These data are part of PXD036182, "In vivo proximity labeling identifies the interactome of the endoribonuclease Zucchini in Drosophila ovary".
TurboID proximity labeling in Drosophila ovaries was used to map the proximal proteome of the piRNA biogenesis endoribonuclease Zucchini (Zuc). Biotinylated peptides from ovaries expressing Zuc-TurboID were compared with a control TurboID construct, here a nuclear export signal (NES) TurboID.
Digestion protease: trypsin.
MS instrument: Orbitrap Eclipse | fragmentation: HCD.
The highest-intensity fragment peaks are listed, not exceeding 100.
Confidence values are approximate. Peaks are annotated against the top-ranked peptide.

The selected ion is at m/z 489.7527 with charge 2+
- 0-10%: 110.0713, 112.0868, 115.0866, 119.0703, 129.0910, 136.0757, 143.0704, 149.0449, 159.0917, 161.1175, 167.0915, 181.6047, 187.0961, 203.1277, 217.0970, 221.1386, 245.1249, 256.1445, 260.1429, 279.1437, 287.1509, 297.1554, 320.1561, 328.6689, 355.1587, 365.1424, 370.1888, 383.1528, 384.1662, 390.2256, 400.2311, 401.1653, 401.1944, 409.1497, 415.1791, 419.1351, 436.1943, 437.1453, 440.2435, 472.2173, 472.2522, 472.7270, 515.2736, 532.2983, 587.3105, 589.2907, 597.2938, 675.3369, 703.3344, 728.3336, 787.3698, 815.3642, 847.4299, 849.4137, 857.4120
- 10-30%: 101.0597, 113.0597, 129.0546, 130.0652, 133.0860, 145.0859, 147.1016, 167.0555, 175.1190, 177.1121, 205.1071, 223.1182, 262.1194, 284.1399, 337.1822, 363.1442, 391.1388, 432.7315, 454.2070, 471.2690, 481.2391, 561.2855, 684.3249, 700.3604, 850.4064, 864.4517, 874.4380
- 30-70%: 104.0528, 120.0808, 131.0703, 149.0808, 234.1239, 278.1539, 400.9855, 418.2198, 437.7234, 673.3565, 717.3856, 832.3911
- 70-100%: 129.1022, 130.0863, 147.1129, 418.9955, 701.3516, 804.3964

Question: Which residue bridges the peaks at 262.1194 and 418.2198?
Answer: Measured gap 156.1004 versus residue mass 156.1011: a match to arginine (R).

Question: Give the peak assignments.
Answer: y1 = 147.1129 | y2 = 278.1539 | y4 = 561.2855 | y5 = 717.3856 | y6 = 864.4517 | y6^2+ = 432.7315 | b2 = 262.1194 | b3 = 418.2198 | b4 = 515.2736 | b5 = 701.3516 | b6 = 832.3911 | y1-18 = 129.1022 | y1-17 = 130.0863 | y2-18 = 260.1429 | y5-17 = 700.3604 | y6-17 = 847.4299 | b3-17 = 401.1944 | b5-17 = 684.3249 | b6-17 = 815.3642 | a2 = 234.1239 | a3 = 390.2256 | a5 = 673.3565 | a6 = 804.3964 | p-17^2+ = 481.2391 | int PWM = 415.1791 | int RPW = 440.2435 | int FRPW = 587.3105 | imm(M) = 104.0528 | imm(R-17) = 112.0868 | imm(F) = 120.0808 | imm(W) = 159.0917

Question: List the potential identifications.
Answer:
1) NFRPWMK | firm, 99%